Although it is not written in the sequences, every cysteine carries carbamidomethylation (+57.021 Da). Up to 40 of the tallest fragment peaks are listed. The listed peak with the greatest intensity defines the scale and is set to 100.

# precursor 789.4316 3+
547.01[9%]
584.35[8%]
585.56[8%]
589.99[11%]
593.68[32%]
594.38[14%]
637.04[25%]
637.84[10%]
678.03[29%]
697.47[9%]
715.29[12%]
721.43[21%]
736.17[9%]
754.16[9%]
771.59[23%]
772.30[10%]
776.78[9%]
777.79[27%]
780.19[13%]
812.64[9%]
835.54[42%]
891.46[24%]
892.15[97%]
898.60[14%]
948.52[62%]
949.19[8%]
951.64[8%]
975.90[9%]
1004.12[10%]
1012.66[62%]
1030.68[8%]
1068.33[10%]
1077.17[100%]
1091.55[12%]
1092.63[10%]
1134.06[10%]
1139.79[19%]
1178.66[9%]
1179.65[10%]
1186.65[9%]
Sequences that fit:
#1 VNEQIIDISGPLK[Label:13C(6)15N(2)]GEIEVPGDK[Label:13C(6)15N(2)] (fairly high, 90%)
Modified residues: a heavy SILAC label on K13 and a heavy SILAC label on K22 | Molecular formula: C91[13C]12H172N22[15N]4O36 | Monoisotopic mass: 2365.2712 Da | Mass error: +0.8 ppm | Explained intensity: 57% | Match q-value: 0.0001 | Taxon: Staphylococcus aureus | Residues the ladder does not order: E3-Q4, G10-K13, G14-K22
Assignments:
ion	m/z
y9	951.64
y13²⁺	678.03
y14²⁺	721.43
y15²⁺	777.79
y16²⁺	835.54
y17²⁺	892.15
y18²⁺	948.52
y20²⁺	1077.17
y21²⁺	1134.06
b5	584.35
b6	697.47
y19²⁺ or b9	1012.66

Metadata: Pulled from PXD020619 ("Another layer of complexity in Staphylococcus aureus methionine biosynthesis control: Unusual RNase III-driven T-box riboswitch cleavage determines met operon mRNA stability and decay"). Sample source (organism): Staphylococcus aureus subsp. aureus str. Newman. The proteins underwent trypsin digestion. Dissociation method: CID. MS2 resolution: low (0.5 m/z tolerance).